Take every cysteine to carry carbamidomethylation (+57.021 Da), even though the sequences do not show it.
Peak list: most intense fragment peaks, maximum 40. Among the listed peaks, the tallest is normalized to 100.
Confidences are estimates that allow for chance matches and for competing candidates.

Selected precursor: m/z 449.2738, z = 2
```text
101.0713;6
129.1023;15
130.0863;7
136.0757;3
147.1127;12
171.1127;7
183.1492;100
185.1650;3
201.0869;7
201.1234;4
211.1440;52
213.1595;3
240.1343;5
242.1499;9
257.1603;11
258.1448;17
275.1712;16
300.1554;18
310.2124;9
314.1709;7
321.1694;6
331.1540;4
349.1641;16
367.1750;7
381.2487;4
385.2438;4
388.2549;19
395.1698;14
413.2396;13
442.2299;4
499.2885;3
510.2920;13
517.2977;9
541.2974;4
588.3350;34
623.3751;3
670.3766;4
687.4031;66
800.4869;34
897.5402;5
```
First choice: PLVAELQK [very strong, 99%]
Error: -0.1 ppm
Bonds covered: 7 of 7
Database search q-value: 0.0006
Termini: one end was not made by the enzyme
Order not fixed by the main ion series: none
What each peak is:
| m/z | ion |
|---|---|
| 147.1127 | y1 |
| 275.1712 | y2 |
| 388.2549 | y3 |
| 517.2977 | y4 |
| 588.3350 | y5 |
| 687.4031 | y6 |
| 800.4869 | y7 |
| 211.1440 | b2 |
| 310.2124 | b3 |
| 381.2487 | b4 |
| 510.2920 | b5 |
| 623.3751 | b6 |
| 129.1023 | y1-H2O |
| 130.0863 | y1-NH3 |
| 257.1603 | y2-H2O |
| 258.1448 | y2-NH3 |
| 499.2885 | y4-H2O |
| 670.3766 | y6-NH3 |
| 183.1492 | a2 |
| 897.5402 | precursor |
| 171.1127 | int(VA) |
| 185.1650 | int(LV-CO) |
| 201.0869 | int(AE) |
| 213.1595 | int(LV) |
| 242.1499 | int(LQ) |
| 300.1554 | int(VAE) |
| 314.1709 | int(AEL) |
| 413.2396 | int(LVAE) |
| 442.2299 | int(AELQ) |
| 101.0713 | immonium Q |

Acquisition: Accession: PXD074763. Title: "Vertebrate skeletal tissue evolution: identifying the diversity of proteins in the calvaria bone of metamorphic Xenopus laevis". organism=Xenopus laevis. Recorded for this sample: material: calvaria bone (frontoparietal); time: stage NF60 (metamorphic tadpole). The digestion used trypsin. MS used: Q Exactive HF-X. Fragments with a clear isotope pattern were recalculated as singly charged ions.